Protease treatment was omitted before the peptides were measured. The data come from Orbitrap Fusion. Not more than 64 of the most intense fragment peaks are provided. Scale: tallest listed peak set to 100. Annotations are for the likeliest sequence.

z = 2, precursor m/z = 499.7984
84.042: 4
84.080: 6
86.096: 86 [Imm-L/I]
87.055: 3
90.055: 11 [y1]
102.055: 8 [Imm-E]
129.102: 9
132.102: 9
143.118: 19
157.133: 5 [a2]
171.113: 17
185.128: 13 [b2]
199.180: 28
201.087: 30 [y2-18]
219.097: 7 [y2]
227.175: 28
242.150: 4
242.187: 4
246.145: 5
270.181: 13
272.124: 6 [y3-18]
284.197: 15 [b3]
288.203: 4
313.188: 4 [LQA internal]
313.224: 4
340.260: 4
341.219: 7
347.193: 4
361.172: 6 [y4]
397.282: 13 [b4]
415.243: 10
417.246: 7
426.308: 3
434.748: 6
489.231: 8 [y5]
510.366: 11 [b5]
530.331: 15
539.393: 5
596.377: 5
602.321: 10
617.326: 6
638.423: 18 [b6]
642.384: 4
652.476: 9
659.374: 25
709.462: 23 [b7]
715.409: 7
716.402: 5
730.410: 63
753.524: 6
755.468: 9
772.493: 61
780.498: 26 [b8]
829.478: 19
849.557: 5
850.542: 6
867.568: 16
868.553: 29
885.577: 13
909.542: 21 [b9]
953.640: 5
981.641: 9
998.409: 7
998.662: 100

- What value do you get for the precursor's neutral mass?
  997.582 Da, which is the difference m/z − 1.00728 multiplied by 2.

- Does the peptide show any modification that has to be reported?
  None to report.

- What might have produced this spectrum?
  {"LAVLLQAAEA": 0.99}
Probably mixed in: ILLKALTNL, 2+, precursor 499.84. Ions: y1 132.102; b2 227.175; y2 246.145; b3 340.260; y3 347.193; b5 539.393; b6 652.476; b7 753.524; y7 772.493; b8 867.568; y8 885.577